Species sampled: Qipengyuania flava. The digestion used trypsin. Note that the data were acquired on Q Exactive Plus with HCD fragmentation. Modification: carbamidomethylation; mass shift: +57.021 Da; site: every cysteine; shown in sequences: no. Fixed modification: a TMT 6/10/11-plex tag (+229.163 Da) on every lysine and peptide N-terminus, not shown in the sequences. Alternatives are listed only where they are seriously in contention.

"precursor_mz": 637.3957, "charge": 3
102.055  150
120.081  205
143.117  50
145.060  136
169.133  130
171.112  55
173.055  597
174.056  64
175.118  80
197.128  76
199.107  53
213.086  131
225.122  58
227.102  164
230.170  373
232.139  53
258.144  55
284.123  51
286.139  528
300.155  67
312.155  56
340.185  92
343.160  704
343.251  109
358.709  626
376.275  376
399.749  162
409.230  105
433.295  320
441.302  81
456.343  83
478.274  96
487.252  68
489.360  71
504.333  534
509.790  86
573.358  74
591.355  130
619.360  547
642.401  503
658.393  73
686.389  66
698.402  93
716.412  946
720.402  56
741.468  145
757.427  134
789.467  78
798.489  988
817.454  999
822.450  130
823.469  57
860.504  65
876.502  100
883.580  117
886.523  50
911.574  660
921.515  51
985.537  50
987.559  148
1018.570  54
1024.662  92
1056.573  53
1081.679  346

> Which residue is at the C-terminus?
K = lysine.

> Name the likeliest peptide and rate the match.
LLADVGLLGLPN[Deamidated]AGK
Confidence in the match: 99%

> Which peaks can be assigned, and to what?
143.117 -> internal GL-CO | 171.112 -> internal GL | 213.086 -> internal PN[Deamidated] | 230.170 -> intact tag | 284.123 -> internal PN[Deamidated]A | 286.139 -> internal ADV | 300.155 -> internal LAD | 343.160 -> internal ADVG | 343.251 -> b1 | 358.709 -> y5^2 | 376.275 -> y1 | 433.295 -> y2 | 504.333 -> y3 | 619.360 -> y4 | 642.401 -> b4 | 716.412 -> y5 | 741.468 -> b5 | 798.489 -> b6 | 883.580 -> a7 | 886.523 -> y7 | 911.574 -> b7 | 1024.662 -> b8 | 1081.679 -> b9

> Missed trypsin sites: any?
It has none.